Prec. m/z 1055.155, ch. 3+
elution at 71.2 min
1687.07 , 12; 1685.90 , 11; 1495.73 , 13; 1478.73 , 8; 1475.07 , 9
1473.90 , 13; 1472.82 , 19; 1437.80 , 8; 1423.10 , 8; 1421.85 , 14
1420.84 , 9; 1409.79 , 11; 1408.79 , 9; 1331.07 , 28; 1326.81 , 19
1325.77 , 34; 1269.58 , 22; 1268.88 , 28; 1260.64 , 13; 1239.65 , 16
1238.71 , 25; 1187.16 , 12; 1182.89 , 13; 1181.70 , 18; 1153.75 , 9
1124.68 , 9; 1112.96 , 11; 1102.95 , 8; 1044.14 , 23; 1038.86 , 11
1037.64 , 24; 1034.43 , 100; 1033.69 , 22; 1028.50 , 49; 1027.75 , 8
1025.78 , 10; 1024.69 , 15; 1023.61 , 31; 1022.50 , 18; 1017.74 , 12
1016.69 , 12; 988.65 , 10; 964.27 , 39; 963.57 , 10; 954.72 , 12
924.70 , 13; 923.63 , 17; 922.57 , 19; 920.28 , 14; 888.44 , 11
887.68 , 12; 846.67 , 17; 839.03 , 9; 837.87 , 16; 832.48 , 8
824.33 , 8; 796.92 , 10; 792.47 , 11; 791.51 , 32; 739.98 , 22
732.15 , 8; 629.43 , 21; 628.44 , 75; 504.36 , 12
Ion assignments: y6 628.44 | y7 791.51 | y8 922.57 | y9 1023.61 | y10 1124.68 | y11 1181.70 | y12 1238.71 | y13 1325.77 | y14 1472.82 | y16 1685.90 | y24(2+) 1331.07 | y24(3+) 887.68 | b4 504.36 | b8 1016.69 | b12 1478.73 | b12(2+) 739.98 | b13(2+) 796.92 | b14(2+) 846.67 | b15(2+) 920.28 | b16(2+) 963.57 | b22(2+) 1268.88 | b26(2+) 1437.80 | b16-H2O(2+) 954.72 | a8 988.65 | b21(2+) or y22-H2O(2+) 1187.16 | y6 M+1 629.43 | y7 M+1 792.47 | y9 M+1 1024.69 | y11 M+1 1182.89 | y12 M+1 1239.65 | y13 M+1 1326.81 | y14 M+1 1473.90 | y16 M+1 1687.07
Likeliest peptide: C(+57.02)DIDIRKDLYAN(+0.98)NVM(+15.99)SGGTTMYPGIADR
Probability correct: 0.75
Other candidates: C(+57.02)DIDIR(+0.98)KDLYANNVM(+15.99)SGGTTMYPGIADR [0.15]
Localization is not certain.
Precursor neutral mass: 3162.443 Da

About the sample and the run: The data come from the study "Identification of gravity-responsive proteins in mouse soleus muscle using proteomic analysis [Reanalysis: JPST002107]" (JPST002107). Biological source: Mus musculus. Sample details: strain: C57BL/6J; material: soleus muscle; treatment: hypergravity. The protease used was trypsin. The data come from LTQ Orbitrap Elite. Fragments were measured at unit resolution, so match them within 0.5 m/z.